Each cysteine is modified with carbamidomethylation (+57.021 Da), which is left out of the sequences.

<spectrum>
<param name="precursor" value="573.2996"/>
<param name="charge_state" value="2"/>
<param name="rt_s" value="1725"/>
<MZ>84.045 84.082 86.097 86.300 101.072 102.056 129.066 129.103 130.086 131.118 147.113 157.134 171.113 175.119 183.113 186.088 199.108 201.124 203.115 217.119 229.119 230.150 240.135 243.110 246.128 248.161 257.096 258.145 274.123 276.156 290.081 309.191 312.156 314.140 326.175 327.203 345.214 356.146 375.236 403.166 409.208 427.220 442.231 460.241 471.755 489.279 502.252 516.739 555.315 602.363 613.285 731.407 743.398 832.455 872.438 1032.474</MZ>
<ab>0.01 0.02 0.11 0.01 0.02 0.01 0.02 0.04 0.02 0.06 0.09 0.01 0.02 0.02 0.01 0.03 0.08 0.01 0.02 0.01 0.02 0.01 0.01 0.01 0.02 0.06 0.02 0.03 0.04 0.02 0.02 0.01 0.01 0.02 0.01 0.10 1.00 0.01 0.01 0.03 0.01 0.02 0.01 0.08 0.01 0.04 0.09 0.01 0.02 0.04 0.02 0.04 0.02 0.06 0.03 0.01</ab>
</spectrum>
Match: AGGQTEINSLR
Reliability: firm
Next best: -
Modifications: none; Elemental formula: C46H80N16O18; Theoretical neutral mass: 1144.5836 Da; Backbone bonds with an ion: 8 of 10; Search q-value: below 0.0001; Protein match: Proline-serine-threonine phosphatase-interacting protein 1 (PSTPIP1, O43586); Protein positions: 64-74; Taxon: Homo sapiens; Order not shown by the fragments: A1-G2, S9-L10
Peak assignments:
  86.10 Imm-L/I
  832.46 y7
  602.36 y5
  489.28 y4
  731.41 y6
  186.09 b3
  101.07 a2
  175.12 y1
  129.07 b2
  84.05 Imm-E-H2O
  471.76 y8-H2O 2+
  375.24 y3
  102.06 Imm-E

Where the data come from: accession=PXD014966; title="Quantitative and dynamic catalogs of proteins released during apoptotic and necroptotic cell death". Sampled organism(s): Homo sapiens. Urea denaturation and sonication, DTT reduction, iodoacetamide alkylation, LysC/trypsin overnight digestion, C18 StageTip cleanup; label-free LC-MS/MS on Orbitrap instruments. Sample conditions: treatment: vehicle (DMSO); time: 7 h; method: label-free. Digestion: trypsin. For these spectra the fragmentation method was HCD.